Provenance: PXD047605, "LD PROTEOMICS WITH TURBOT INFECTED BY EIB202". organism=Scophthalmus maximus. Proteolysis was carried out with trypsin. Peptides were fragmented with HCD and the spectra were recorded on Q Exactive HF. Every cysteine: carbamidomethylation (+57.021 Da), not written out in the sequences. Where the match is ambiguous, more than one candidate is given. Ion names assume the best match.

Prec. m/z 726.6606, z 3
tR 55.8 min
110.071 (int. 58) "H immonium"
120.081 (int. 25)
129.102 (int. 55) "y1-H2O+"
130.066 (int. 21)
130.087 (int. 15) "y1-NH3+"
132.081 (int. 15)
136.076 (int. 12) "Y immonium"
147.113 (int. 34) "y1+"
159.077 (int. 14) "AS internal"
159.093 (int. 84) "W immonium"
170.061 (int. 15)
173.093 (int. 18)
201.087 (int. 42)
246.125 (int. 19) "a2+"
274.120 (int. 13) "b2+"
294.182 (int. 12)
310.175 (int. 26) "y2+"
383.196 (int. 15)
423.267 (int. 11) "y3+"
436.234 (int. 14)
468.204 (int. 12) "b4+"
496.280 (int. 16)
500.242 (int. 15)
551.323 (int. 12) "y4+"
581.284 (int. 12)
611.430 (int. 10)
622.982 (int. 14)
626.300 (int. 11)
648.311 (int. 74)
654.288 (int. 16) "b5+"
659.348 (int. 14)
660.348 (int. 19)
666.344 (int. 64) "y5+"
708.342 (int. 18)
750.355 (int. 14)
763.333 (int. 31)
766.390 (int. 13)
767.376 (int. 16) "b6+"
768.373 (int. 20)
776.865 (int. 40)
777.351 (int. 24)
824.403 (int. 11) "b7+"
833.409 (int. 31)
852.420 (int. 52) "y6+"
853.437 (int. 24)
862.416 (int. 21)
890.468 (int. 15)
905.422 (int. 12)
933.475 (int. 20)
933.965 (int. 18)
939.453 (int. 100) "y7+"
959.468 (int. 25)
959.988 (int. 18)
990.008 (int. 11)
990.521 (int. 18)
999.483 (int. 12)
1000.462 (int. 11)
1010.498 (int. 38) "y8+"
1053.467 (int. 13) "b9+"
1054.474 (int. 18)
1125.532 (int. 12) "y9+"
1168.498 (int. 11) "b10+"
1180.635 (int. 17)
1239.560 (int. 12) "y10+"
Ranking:
* WSGHWLGDNN(+0.98)ASWDQLYK: confident
Chemical formula: C100H132N26O30
Explained intensity: 47%
Cleavages seen: 15 of 17
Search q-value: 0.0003
Order not shown by the fragments: W1-S2, G3-H4